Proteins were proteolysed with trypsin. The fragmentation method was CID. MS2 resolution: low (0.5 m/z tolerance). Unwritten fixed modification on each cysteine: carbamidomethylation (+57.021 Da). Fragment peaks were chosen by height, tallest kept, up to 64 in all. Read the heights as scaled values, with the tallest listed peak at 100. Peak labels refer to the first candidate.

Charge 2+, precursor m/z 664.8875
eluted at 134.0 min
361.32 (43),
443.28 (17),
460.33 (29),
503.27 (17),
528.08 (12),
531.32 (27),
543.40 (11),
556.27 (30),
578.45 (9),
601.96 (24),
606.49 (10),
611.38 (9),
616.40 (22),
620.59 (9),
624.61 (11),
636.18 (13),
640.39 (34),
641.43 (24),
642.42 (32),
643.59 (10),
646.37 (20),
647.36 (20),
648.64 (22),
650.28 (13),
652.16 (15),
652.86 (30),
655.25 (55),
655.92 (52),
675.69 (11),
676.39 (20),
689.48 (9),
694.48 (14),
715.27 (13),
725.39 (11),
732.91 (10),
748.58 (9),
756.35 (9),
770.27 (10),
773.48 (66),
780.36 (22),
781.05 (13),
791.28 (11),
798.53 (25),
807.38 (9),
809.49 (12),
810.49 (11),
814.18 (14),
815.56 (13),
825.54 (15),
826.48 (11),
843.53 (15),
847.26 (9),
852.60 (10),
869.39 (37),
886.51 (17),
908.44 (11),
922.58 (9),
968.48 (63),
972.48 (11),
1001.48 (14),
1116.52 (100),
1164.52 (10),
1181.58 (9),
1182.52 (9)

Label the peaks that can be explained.
1116.52 y(10), 773.48 y(7), 968.48 b(9), 655.92 prec-H2O++, 361.32 y(3), 869.39 b(8), 556.27 b(5), 460.33 y(4), 531.32 y(5), 798.53 b(7), 780.36 b(7)-H2O, 443.28 b(4) or y(4)-NH3, 886.51 y(8), 1001.48 y(9)

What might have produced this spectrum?
1. VIDDLLEAVTLK, probability 99%

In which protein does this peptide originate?
ABC transporter domain-containing protein (A0A8W8LT64), residues 1456 to 1467; the same sequence is also encoded elsewhere (other genes: 2).

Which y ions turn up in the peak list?
y3, y4, y5, y7, y8, y9 and y10.